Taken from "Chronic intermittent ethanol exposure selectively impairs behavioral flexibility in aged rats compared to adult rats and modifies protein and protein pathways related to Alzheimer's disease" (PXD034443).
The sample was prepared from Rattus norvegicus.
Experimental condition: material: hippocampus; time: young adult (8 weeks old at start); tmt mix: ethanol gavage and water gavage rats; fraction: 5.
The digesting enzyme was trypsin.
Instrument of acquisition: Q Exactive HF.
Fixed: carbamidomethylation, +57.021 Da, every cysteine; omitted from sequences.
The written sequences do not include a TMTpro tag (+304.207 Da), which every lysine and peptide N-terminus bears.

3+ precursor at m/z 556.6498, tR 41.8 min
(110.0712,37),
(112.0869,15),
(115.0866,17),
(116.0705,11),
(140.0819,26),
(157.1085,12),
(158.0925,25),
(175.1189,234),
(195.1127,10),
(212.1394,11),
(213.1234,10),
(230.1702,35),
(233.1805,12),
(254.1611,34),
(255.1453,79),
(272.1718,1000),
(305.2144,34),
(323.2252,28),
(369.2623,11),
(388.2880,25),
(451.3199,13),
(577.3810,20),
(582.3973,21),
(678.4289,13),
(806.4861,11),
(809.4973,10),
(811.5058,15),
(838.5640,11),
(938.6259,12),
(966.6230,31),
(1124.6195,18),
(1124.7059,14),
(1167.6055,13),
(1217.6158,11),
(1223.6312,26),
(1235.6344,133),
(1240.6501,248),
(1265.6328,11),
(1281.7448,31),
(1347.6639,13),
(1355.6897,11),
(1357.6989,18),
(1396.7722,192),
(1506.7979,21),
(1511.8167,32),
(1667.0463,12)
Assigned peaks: y2 (272.1718) | y1 (175.1189) | b6 (1396.7722) | y2-NH3 (255.1453) | y2-H2O (254.1611) | intact tag (305.2144) | b3 (966.6230) | b5 (1281.7448) | y1-NH3 (158.0925) | immonium R-NH3 (112.0869) | a3 (938.6259) | y1-H2O (157.1085) | b1 2+ (369.2623) | b2 (838.5640)
Sequence: KTQWEDPR
Certainty: very high
Modified residues: only the fixed ones; Error: -0.7 ppm; Explained intensity: 65%; Bonds covered: 6 of 7